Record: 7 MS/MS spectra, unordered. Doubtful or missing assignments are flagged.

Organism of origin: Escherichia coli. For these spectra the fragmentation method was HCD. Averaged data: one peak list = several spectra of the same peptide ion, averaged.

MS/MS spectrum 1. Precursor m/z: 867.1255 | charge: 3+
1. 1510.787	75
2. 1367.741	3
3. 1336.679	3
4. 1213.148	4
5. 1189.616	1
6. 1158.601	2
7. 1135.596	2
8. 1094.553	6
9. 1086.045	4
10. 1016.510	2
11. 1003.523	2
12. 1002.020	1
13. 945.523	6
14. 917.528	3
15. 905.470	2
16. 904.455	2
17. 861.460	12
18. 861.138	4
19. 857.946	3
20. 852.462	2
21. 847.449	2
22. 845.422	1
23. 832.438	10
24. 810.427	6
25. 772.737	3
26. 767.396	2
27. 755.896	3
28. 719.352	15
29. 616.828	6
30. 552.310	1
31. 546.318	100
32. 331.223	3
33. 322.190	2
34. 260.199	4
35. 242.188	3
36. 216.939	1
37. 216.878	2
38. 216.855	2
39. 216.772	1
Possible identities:
1) AVIKGETATRPQDEITVQMAERR [highly likely, 90%]
Fragment annotation:
m/z 331.223: y2
m/z 552.310: y9++
m/z 616.828: y10++
m/z 772.737: y20+++
m/z 810.427: y21+++
m/z 847.449: b16-NH3++
m/z 861.138: precursor-H2O+++
m/z 861.460: precursor-NH3+++
m/z 1086.045: y19-NH3++
m/z 1094.553: y19++
m/z 1158.601: y20++
m/z 1213.148: b22++
m/z 1367.741: b13

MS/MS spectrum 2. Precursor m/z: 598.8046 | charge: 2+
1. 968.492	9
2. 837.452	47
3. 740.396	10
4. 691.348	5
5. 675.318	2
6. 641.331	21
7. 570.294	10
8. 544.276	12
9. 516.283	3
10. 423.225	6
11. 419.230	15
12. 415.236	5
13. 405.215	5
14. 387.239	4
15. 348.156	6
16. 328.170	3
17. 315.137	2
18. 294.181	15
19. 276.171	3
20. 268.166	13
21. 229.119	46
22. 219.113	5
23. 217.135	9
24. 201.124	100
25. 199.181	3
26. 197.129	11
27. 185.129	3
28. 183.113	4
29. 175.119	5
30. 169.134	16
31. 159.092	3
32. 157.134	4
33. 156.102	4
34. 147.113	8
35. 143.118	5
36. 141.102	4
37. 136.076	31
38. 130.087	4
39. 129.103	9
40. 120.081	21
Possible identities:
1) DIMPVAFEFK [almost certain, 99%]
Fragment annotation:
m/z 120.081: imm F
m/z 129.103: y1-H2O
m/z 130.087: y1-NH3
m/z 147.113: y1
m/z 169.134: PV-CO internal
m/z 197.129: PV internal
m/z 201.124: a2
m/z 219.113: AF internal
m/z 229.119: b2
m/z 268.166: PVA internal
m/z 276.171: y2-H2O
m/z 294.181: y2
m/z 328.170: MPV internal
m/z 348.156: AFE internal
m/z 405.215: y3-H2O
m/z 415.236: PVAF internal
m/z 419.230: y7++
m/z 423.225: y3
m/z 544.276: PVAFE internal
m/z 570.294: y4
m/z 641.331: y5
m/z 691.348: PVAFEF internal
m/z 740.396: y6
m/z 837.452: y7
m/z 968.492: y8

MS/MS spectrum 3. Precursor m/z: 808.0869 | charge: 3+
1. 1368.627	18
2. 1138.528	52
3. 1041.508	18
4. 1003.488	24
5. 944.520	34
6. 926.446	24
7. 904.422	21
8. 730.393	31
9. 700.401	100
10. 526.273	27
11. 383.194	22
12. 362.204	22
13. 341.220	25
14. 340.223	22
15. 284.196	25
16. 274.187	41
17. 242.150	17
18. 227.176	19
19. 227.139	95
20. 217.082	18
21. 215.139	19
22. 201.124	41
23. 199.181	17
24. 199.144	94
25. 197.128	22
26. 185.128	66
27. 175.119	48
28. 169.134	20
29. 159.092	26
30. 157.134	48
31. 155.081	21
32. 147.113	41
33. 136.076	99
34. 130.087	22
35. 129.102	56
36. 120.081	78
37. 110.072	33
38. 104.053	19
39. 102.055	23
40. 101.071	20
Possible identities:
1) DLNLDATINAPGLDN(deam)ALPGLGGTAK [about even, 45%]
2) DLNLDATIN(deam)APGLDNALPGLGGTAK [less likely, 10%]
Fragment annotation under the best match:
m/z 129.102: y1-H2O
m/z 130.087: y1-NH3
m/z 147.113: y1
m/z 201.124: a2
m/z 700.401: y8
m/z 1041.508: b10

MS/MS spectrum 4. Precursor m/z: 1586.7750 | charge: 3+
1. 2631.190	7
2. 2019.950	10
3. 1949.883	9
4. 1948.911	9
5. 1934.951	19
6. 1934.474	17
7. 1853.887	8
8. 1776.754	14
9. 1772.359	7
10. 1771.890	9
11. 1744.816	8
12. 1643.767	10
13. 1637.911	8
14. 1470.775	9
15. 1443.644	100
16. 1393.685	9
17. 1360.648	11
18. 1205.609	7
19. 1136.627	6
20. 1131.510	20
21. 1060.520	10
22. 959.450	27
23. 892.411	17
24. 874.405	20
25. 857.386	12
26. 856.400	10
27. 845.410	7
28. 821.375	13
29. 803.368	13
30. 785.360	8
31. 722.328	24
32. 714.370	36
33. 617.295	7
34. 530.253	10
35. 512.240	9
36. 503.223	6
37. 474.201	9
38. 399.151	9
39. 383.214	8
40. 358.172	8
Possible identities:
1) ATTQQSGFAPAASPLASTIVQTPDDAIVAGFTSIPSQGDNMPAYHAR [highly likely, 90%]
Fragment annotation:
m/z 358.172: TQQ internal
m/z 383.214: y3
m/z 399.151: PDDA internal
m/z 512.240: b5-H2O
m/z 530.253: b5
m/z 617.295: b6
m/z 714.370: y6
m/z 722.328: y13++
m/z 803.368: b8-H2O
m/z 821.375: b8
m/z 845.410: y7
m/z 874.405: b9-H2O
m/z 892.411: b9
m/z 959.450: y8
m/z 1060.520: b11
m/z 1443.644: y13
m/z 1643.767: y15
m/z 1744.816: y16
m/z 1948.911: y18
m/z 1949.883: y18 iso1
m/z 2019.950: y19

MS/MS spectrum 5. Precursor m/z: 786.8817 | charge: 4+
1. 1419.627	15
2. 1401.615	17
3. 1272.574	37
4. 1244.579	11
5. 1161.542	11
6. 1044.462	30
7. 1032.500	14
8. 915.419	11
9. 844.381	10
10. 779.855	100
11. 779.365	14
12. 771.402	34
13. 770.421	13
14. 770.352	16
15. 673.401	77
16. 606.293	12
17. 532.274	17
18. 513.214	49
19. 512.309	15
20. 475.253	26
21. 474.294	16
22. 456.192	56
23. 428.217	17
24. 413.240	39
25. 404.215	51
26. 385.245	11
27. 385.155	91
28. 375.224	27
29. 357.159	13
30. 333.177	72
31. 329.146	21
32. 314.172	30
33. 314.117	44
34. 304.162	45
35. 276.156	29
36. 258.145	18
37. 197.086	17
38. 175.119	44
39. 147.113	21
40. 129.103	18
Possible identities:
1) AVEVAGGEVC(cam)M(ox)TRADHQSGTERLAEVVEK [about even, 60%]
Fragment annotation:
m/z 129.103: y1-H2O
m/z 147.113: y1
m/z 258.145: y2-H2O
m/z 276.156: y2
m/z 375.224: y3
m/z 474.294: y4
m/z 770.421: y7-NH3
m/z 1272.574: y22-NH3++

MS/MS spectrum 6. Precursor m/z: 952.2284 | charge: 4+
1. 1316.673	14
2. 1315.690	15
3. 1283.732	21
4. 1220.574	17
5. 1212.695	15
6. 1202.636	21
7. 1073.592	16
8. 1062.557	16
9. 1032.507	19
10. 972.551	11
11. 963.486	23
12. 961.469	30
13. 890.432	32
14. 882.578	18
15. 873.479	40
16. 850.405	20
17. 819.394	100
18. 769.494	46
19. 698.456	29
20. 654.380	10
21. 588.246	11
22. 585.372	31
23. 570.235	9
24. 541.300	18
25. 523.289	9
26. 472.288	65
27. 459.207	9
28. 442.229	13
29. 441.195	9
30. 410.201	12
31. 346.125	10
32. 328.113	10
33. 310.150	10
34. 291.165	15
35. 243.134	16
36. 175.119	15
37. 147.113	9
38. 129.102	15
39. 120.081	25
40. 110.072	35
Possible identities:
1) ATHPTVENLVLETISLEYHEVLSAAFGHQVEEN(deam)K [about even, 60%]
Fragment annotation:
m/z 110.072: imm H
m/z 120.081: imm F
m/z 129.102: y1-H2O
m/z 147.113: y1
m/z 310.150: b3
m/z 850.405: b8
m/z 963.486: b9
m/z 1062.557: b10

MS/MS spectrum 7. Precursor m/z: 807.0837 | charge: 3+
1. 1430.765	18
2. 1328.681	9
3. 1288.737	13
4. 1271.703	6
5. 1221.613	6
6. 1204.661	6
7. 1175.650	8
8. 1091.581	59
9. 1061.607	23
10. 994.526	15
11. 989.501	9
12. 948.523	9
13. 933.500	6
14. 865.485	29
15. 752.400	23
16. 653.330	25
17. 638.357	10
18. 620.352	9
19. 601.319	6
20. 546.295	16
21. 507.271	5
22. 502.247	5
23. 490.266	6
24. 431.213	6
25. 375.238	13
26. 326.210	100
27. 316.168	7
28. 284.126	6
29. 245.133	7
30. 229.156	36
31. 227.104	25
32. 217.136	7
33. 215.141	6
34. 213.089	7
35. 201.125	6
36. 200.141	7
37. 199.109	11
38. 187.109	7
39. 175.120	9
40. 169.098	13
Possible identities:
1) APFWVEKMPELPELVYDSLR [almost certain, 99%]
Fragment annotation:
m/z 169.098: b2
m/z 175.120: y1
m/z 199.109: PE-CO internal
m/z 201.125: SL internal
m/z 217.136: PF-CO internal
m/z 227.104: PE internal
m/z 245.133: PF internal
m/z 316.168: b3
m/z 375.238: y3
m/z 431.213: PFW internal
m/z 490.266: y4
m/z 502.247: b4
m/z 546.295: y9++
m/z 601.319: b5
m/z 653.330: y5
m/z 752.400: y6
m/z 865.485: y7
m/z 989.501: b8
m/z 994.526: y8
m/z 1091.581: y9
m/z 1204.661: y10
m/z 1328.681: b11
m/z 1430.765: y12